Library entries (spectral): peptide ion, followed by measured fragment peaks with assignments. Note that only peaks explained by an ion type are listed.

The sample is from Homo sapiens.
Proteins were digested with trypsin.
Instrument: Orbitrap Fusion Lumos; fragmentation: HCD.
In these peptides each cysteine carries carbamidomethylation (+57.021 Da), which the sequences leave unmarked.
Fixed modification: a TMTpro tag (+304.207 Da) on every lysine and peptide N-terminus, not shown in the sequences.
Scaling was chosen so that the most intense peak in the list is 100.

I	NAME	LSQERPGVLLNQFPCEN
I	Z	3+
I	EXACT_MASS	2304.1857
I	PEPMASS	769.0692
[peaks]
120.08 11 (F immonium), 230.10 13 (internal PC-CO), 244.09 6 (y2-H2O), 258.09 32 (internal PC), 290.08 11 (internal CE),
305.21 4 (cleaved tag), 387.13 24 (internal PCE), 404.12 4 (y3-H2O), 405.11 2 (y3-NH3), 418.30 7 (b1),
422.13 11 (y3), 459.77 4 (b5^2+), 501.18 4 (y4-H2O), 502.16 9 (y4-NH3), 519.19 48 (y4),
586.34 11 (b8^2+), 642.88 24 (b9^2+), 666.25 6 (y5), 699.42 20 (b10^2+), 756.45 34 (b11^2+),
811.96 5 (b12-NH3^2+), 820.47 100 (b12^2+), 885.50 6 (b13-NH3^2+), 894.01 47 (b13^2+), 901.50 2 (b5-NH3),
918.53 2 (b5), 1022.55 3 (b15^2+), 1511.88 4 (b11)
Probability: 0.99

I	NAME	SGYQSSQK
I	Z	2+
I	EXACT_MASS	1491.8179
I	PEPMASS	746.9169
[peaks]
305.21 48 (cleaved tag), 364.25 10 (a1), 392.25 61 (b1), 449.27 33 (b2), 451.32 87 (y1),
562.35 13 (y2-NH3), 579.38 40 (y2), 584.34 36 (a3), 612.33 58 (b3), 666.41 63 (y3),
712.39 19 (a4), 737.91 38 (p-H2O^2+), 738.40 54 (p-NH3^2+), 740.39 100 (b4), 753.44 97 (y4),
799.42 9 (a5), 809.41 8 (b5-H2O), 827.42 57 (b5), 864.47 18 (y5-NH3), 881.50 42 (y5),
886.45 11 (a6), 896.44 21 (b6-H2O), 914.45 49 (b6), 1014.52 22 (a7), 1024.50 19 (b7-H2O),
1042.51 67 (b7), 1044.56 19 (y6), 1101.58 52 (y7)
Probability: 0.99